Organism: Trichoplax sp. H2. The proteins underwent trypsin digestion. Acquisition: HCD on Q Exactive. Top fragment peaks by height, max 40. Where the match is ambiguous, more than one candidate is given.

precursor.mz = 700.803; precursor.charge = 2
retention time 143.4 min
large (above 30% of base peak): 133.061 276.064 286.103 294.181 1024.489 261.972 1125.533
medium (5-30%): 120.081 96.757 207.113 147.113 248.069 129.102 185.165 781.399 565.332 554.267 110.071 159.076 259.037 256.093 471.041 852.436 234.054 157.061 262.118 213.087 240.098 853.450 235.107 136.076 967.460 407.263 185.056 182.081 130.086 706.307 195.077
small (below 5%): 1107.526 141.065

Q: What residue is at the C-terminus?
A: Lysine, symbol K.

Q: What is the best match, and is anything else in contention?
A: DC[Carbamidomethyl]TGDASESAIFK [99%]

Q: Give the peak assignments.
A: 120.08 (imm F), 129.10 (y(1)-H2O), 130.09 (y(1)-NH3), 141.07 (internal TG-H2O), 147.11 (y(1)), 159.08 (internal TG), 248.07 (a(2)), 276.06 (b(2)), 294.18 (y(2)), 407.26 (y(3)), 554.27 (y(11)-H2O++), 565.33 (y(5)), 781.40 (y(7)), 852.44 (y(8)), 967.46 (y(9)), 1024.49 (y(10)), 1107.53 (y(11)-H2O), 1125.53 (y(11))

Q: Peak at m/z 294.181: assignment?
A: Peak at m/z 294.181, assigned y(2): the last 2 residues (FK), charge 1+.

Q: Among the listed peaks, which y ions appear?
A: y1, y2, y3, y5, y7, y8, y9, y10 and y11.